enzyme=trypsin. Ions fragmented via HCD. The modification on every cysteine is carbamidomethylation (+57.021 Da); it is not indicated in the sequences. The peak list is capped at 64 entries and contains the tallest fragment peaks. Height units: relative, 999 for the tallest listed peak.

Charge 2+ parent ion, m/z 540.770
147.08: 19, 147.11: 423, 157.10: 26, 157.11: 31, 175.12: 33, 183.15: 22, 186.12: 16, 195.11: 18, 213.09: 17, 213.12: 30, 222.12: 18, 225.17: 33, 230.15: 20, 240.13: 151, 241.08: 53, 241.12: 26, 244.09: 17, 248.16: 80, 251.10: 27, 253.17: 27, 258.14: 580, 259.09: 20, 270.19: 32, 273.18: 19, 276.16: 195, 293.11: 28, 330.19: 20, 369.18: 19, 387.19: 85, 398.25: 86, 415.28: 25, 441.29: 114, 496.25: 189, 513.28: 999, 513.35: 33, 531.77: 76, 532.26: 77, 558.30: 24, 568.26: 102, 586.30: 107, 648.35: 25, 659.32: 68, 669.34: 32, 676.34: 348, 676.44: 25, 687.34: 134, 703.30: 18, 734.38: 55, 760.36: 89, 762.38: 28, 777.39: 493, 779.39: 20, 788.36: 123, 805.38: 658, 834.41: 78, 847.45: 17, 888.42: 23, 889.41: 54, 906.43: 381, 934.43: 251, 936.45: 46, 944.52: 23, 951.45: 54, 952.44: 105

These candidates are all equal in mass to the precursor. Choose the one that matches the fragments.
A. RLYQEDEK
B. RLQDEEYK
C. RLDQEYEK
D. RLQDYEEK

D

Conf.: almost certain, 99%
Interpreted peaks: b4+ at 513.28 | b6+ at 805.38 | y2-H2O+ at 258.14 | a6+ at 777.39 | y1+ at 147.11 | a7+ at 906.43 | b5+ at 676.34 | b7+ at 934.43 | y2+ at 276.16 | b4-NH3+ at 496.25 | b6-NH3+ at 788.36 | y4+ at 568.26 | b3+ at 398.25 | y3-H2O+ at 387.19 | precursor-H2O++ iso1 at 532.26 | precursor-H2O++ at 531.77 | EE-H2O internal at 241.08 | b2+ at 270.19 | YE internal at 293.11 | b2-NH3+ at 253.17 | a5+ at 648.35 | EE internal at 259.09 | QD internal at 244.09